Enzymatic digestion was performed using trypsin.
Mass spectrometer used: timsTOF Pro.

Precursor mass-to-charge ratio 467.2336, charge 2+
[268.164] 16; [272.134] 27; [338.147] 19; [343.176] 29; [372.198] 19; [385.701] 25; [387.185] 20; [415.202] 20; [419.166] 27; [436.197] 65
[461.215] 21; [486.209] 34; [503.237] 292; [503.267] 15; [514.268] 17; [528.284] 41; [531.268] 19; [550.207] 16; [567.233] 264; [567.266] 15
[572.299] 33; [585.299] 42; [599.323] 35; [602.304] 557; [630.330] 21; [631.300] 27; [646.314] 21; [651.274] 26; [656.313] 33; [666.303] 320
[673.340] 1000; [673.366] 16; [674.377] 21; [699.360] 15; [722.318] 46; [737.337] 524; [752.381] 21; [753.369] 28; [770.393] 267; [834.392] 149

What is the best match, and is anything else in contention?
{"VPAVMM[+15.9949]NR": "fairly high"}

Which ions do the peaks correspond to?
268.164 b3 | 272.134 y2-NH3 | 372.198 y3-CH4SO | 419.166 y3-NH3 | 436.197 y3 | 503.237 y4-CH4SO | 550.207 y4-NH3 | 567.233 y4 | 602.304 y5-CH4SO | 666.303 y5 | 673.340 y6-CH4SO | 737.337 y6 | 770.393 y7-CH4SO | 834.392 y7

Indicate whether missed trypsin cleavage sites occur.
No missed cleavages.

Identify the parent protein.
Thyroxine-binding globulin (LOC116057263, A0A8D0AXP5, Sander lucioperca), residues 218 to 225 (other genes whose proteins hold it: 1).